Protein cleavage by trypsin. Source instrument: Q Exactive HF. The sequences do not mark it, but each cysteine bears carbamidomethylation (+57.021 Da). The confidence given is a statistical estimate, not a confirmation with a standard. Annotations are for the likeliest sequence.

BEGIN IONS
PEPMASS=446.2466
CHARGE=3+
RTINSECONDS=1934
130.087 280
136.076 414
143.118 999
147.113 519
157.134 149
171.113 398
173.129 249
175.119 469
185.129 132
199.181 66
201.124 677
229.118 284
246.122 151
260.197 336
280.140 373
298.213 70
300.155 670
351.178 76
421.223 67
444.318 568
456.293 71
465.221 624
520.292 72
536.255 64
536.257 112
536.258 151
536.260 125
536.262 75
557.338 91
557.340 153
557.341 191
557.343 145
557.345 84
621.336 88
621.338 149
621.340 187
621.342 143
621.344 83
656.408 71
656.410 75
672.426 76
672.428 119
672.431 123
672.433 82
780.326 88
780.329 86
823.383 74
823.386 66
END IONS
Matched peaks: y1 (147.113), y2 (260.197), y4 (444.318), y6 (672.428), b3 (280.140), b4 (351.178), b5 (465.221), b6 (536.258), b8 (780.326), y1-NH3 (130.087), y10-H2O++ (520.292), int LAL (298.213), int DLA (300.155)
Peptide: AAHANAEDLALIK (firm)
Modifications: none
Chemical formula: C58H97N17O19
Error: +2.5 ppm
Matched intensity: 38%
Backbone bonds with an ion: 9 of 12
Residues the ladder does not order: A1-H3, A10-L11